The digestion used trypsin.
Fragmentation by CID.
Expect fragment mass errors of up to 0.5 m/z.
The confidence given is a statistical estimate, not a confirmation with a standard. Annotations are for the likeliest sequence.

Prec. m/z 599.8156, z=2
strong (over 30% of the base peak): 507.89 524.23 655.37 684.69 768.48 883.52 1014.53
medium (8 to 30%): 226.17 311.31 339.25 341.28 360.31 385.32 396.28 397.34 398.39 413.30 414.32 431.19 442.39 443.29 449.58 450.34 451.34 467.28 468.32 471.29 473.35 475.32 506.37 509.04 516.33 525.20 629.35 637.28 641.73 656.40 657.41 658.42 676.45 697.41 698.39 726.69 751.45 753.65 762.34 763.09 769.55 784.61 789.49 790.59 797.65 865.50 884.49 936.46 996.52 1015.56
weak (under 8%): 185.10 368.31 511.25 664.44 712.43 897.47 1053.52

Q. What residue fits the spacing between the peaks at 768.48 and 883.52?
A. The gap equals 115.04 and corresponds to aspartate (D), which has a residue mass of 115.03.

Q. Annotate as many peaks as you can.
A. 507.89 is y10++, 655.37 is y7, 883.52 is y9, 1014.53 is y10, 768.48 is y8, 431.19 is b4, 656.40 is y7 isotope, 413.30 is b4-H2O, 996.52 is y10-H2O, 516.33 is a5, 1015.56 is y10 isotope, 884.49 is y9 isotope, 769.55 is y8 isotope, 865.50 is y9-H2O, 442.39 is y9++, 341.28 is y3, 467.28 is y5-H2O, 751.45 is y8-NH3, 629.35 is a6, 185.10 is b2, 897.47 is b10-H2O

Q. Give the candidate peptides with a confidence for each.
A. ALMDLLGSGGHK - 99%

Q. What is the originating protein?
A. UDP-glucose 4-epimerase (capE, Q6MME2, Bdellovibrio bacteriovorus), residues 240 to 251.

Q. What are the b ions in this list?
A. b2 and b4.